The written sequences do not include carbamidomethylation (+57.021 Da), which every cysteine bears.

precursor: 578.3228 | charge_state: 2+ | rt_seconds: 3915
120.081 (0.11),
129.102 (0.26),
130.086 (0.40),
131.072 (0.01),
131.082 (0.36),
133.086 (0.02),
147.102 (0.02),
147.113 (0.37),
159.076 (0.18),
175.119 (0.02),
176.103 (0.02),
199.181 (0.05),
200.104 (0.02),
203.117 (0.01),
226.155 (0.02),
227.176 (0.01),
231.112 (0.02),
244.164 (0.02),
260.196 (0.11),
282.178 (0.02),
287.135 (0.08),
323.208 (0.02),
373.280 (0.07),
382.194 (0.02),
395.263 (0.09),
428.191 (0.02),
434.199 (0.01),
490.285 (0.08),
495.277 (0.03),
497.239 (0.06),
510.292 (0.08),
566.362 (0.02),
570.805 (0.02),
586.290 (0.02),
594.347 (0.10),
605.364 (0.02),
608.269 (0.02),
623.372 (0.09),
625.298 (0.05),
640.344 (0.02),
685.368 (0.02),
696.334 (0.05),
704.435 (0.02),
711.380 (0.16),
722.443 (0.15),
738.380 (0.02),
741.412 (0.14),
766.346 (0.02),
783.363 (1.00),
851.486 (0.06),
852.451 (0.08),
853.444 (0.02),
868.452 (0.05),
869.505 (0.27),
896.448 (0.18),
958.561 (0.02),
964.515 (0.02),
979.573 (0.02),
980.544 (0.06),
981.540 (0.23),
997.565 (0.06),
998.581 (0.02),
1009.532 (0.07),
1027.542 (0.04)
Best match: SAQFVLDLLK + a sodium ion in place of a proton (+21.982 Da) (site open)
P(correct): 0.90
Alternatives: n/a
Marked peaks: 120.081 [imm F], 129.102 [y1-H2O], 130.086 [y1-NH3], 131.082 [a2], 147.113 [y1], 159.076 [b2], 199.181 [int. LL-CO], 200.104 [int. AQ], 227.176 [int. LL], 260.196 [y2], 287.135 [b3], 373.280 [y3], 434.199 [b4], 490.285 [y8-H2O(2+)], 497.239 [int. FVLD[Cation:Na]], 510.292 [y4], 605.364 [y5-H2O], 623.372 [y5], 704.435 [y6-H2O], 722.443 [y6], 783.363 [b7], 868.452 [a8], 869.505 [y7], 896.448 [b8], 980.544 [y8-NH3], 981.540 [a9], 997.565 [y8], 1009.532 [b9]

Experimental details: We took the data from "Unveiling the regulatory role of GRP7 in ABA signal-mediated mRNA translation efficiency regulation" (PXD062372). In terms of species, the sample is from Arabidopsis thaliana. Sample conditions: material: seedlings, 3 days old; strain: Col-0; genotype: pACTIN2::FLAG-eL18y transgenic; extract: anti-FLAG immunoprecipitate; method: in-gel digest, nanoLC-MS/MS Q Exactive. Proteins were subjected to digestion with trypsin. Fragmentation = HCD.